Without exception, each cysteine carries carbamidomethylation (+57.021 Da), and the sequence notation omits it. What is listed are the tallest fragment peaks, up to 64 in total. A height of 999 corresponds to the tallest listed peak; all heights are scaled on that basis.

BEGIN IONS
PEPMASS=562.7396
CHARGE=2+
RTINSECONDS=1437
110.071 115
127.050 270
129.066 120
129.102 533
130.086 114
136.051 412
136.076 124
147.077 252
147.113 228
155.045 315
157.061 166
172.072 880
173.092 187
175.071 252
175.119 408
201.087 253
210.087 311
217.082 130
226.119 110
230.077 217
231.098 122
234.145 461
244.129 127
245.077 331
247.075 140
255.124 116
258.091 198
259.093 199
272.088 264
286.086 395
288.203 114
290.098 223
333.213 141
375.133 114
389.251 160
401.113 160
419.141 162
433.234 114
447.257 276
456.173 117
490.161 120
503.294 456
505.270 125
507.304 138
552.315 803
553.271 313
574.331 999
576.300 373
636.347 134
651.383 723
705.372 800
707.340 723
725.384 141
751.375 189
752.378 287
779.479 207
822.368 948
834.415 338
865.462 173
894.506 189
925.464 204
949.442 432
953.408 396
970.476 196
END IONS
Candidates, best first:
1. GNMDMENVSK | 99%
Elemental formula: C43H73N13O18S2 | Monoisotopic mass: 1123.4638 Da | Precursor error: +0.8 ppm | Share of listed intensity explained: 33% | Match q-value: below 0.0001 | Source protein: Histidinol dehydrogenase (hisD, A0AA86DYF8) | Observed mass: 1123.465 Da | Residues whose order the peaks leave open: G1-N2
Peak assignments: y7 822.368, b2 172.072, y6 707.340, y1-H2O 129.102, y2 234.145, y8 953.408, b3-NH3 286.086, y5 576.300, b2-NH3 155.045, y4 447.257, y1 147.113, b4-NH3 401.113, y3 333.213, int(DMEN) 490.161, int(MEN) 375.133, y1-NH3 130.086
Apparently also in the isolation window: SSDEMATNIR (2+), giving b2 175.071, y1 175.119, y2 288.203, b3 290.098, b4 419.141, y4 503.294, y5 574.331, y6 705.372, y7 834.415, y8 949.442

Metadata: Organisms in this study: Sulfurospirillum multivorans and Sulfurospirillum cavolei NBRC 109482. The sample: material: cells; extract: crude extract, short SDS gel cleanup. Enzyme: trypsin. Spectra from Orbitrap Fusion, fragmentation method HCD.